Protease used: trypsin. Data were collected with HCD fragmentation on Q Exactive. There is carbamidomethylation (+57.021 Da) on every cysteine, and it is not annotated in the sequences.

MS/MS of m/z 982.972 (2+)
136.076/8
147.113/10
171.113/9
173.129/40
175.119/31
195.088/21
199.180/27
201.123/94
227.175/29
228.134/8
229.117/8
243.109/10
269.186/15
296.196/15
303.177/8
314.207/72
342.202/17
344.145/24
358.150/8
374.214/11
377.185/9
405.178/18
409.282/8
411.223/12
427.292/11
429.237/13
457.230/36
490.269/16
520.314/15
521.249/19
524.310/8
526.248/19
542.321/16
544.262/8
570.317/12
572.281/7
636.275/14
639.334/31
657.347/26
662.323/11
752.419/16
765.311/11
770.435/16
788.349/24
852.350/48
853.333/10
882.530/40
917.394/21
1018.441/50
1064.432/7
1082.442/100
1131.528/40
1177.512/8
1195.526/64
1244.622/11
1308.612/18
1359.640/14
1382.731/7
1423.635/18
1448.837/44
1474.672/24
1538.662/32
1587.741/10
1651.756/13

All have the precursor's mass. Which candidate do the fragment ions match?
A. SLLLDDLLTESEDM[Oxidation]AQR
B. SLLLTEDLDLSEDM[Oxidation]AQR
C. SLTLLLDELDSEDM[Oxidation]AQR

A
Matched b and y ions per candidate: 19 for A, 12 for B and 8 for C.

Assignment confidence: good
Annotated peaks:
173.129  a2
175.119  y1
199.180  int. LL-CO
201.123  b2
227.175  int. LL
229.117  int. LD
296.196  b3-H2O
303.177  y2
314.207  b3
342.202  int. LLD
344.145  int. LDD
374.214  y3
409.282  b4-H2O
427.292  b4
457.230  int. LLDD
521.249  y4
524.310  b5-H2O
542.321  b5
572.281  y5-CH4SO
636.275  y5
639.334  b6-H2O
657.347  b6
752.419  b7-H2O
765.311  y6
770.435  b7
788.349  y7-CH4SO
852.350  y7
917.394  y8-CH4SO
1018.441  y9-CH4SO
1064.432  y9-H2O
1082.442  y9
1131.528  y10-CH4SO
1177.512  y10-H2O
1195.526  y10
1308.612  y11
1359.640  y12-CH4SO
1423.635  y12
1474.672  y13-CH4SO
1538.662  y13
1587.741  y14-CH4SO
1651.756  y14